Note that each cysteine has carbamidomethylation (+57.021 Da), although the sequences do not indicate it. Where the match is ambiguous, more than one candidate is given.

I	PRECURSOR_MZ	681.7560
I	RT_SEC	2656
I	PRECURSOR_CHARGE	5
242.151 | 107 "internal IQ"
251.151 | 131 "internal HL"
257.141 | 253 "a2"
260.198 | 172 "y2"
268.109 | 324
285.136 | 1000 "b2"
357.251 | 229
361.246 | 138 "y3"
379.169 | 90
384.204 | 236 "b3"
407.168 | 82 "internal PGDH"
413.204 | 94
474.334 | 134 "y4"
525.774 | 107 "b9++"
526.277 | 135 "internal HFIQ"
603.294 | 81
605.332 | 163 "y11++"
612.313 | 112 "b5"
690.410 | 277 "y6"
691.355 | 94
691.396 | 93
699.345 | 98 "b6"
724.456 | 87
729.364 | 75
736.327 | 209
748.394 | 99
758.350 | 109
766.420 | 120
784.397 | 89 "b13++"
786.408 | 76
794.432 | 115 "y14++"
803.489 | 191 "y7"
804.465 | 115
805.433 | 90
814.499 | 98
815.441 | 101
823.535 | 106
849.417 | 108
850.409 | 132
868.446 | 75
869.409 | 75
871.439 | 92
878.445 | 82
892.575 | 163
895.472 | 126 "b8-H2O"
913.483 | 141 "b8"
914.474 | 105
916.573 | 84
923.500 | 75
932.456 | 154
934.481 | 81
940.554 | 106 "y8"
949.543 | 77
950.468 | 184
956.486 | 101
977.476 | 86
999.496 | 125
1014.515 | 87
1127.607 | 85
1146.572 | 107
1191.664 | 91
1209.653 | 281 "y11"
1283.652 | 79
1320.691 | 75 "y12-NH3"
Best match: FHVDISLTHFIQEYSHLQPGDHLTDITLK
Conf.: 99%
Chemical formula: C156H234N40O46
Precursor error: +6.9 ppm
Bonds covered: 15 of 28
From protein: Lysine--tRNA ligase (KARS1, H0VKJ2)
Residues: 125-153
Taxon: Cavia porcellus
Observed mass: 3403.744 Da

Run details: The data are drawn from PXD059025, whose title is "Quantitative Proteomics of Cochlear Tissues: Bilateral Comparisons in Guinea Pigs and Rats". The study's record names Rattus norvegicus and Cavia porcellus. The sample: run type: fraction series; material: cochlea (whole tissue); health: healthy; extract: SDS-PAGE in-gel trypsin digest; fraction: gel slice 4. The protein sample was treated with trypsin for digestion. The peptide ions were fragmented by HCD; the mass spectrometer was Q Exactive.